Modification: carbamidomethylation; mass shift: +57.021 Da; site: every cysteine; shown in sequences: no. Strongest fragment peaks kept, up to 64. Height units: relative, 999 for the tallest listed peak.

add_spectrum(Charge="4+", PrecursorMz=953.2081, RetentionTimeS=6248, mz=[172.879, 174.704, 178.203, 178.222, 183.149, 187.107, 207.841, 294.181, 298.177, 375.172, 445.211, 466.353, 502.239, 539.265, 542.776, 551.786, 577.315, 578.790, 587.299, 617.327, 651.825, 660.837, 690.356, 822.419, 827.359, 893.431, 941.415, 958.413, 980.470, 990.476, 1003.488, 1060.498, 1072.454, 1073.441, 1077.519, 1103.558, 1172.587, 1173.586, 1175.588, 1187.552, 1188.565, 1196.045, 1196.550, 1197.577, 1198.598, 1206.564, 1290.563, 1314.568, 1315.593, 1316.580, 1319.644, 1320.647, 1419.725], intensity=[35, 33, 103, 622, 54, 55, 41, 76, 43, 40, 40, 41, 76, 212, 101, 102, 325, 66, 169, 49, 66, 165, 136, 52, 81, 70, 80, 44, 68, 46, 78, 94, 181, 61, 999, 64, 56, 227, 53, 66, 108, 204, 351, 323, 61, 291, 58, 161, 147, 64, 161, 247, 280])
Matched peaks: y2+ at 294.181 | y4+ at 577.315 | y7+ at 893.431 | y8+ at 980.470 | y9+ at 1077.519 | y9++ at 539.265 | y10+ at 1206.564 | y11+ at 1319.644 | y21++ at 1196.045 | b5+ at 690.356 | b8+ at 1003.488 | b8++ at 502.239 | b9++ at 551.786 | b10+ at 1173.586 | b10++ at 587.299 | b11+ at 1320.647 | b11++ at 660.837 | b12+ at 1419.725 | y9-NH3+ at 1060.498 | y10-H2O+ at 1188.565 | y21-NH3++ at 1187.552 | b9-H2O++ at 542.776 | b10-NH3++ at 578.790 | b11-H2O++ at 651.825 | internal-PIS at 298.177 | y21++ isotope at 1196.550
Likeliest peptide: K(gg)IGYNPDTVAFVPISGWNGDNMLEPSANMPWFK
Probability: 0.90
Close rivals: none found
Mods: a diglycine remnant of ubiquitin on K1
Chemical formula: C174H253N43O50S2
Monoisotopic mass: 3808.8018 Da
Share of listed intensity explained: 64%
Precursor neutral mass: 3808.803 Da

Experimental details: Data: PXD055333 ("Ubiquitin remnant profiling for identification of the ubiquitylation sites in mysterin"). The specimen is from Homo sapiens. The sample: strain: HEK293T; material: cells; genotype: mysterin wild type overexpression; extract: K-ε-GG ubiquitin remnant peptide enrichment. Cleaved with trypsin. Instrument used: Orbitrap Fusion Lumos. Fragmentation used: HCD.